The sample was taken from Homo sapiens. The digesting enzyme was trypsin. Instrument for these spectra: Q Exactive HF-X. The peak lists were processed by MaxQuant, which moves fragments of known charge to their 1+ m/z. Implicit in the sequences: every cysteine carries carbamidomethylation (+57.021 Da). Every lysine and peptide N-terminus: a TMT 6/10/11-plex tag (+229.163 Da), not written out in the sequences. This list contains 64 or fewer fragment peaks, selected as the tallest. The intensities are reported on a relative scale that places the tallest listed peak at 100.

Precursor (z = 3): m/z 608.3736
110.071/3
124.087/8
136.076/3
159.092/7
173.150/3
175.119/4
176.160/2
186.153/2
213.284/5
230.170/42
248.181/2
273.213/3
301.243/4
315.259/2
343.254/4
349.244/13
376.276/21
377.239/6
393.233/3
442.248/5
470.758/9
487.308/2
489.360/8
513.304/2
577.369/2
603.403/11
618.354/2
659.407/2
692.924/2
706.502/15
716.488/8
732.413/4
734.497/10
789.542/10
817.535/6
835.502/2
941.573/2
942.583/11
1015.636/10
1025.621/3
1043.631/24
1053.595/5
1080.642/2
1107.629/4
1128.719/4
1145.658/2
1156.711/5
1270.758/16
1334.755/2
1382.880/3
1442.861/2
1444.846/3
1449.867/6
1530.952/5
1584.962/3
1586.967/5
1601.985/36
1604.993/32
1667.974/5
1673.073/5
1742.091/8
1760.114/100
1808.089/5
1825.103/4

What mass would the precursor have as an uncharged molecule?
Applying (m/z − 1.00728) × 3 yields 1822.099 Da.

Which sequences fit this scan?
FKM[Oxidation]PEINIK, 99%

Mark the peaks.
y_1 = 376.28; y_2 = 489.36; y_3 = 603.40; y_4 = 716.49; y_6 = 942.58; b_1 = 377.24; b_2 = 734.50; b_5 = 1107.63; b_7 = 1334.76; y_7-CH4SO = 1025.62; y_8-CH4SO = 1382.88; b_3-CH4SO = 817.54; b_5-CH4SO = 1043.63; b_6-CH4SO = 1156.71; b_7-CH4SO = 1270.76; a_1 = 349.24; a_2 = 706.50; tag ion = 230.17

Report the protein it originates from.
Neuroblast differentiation-associated protein AHNAK (AHNAK, Q09666), residues 4837 to 4845.

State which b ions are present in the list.
b1, b2, b5 and b7.

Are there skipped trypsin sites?
Missed cleavages: 1; C-terminal to K2.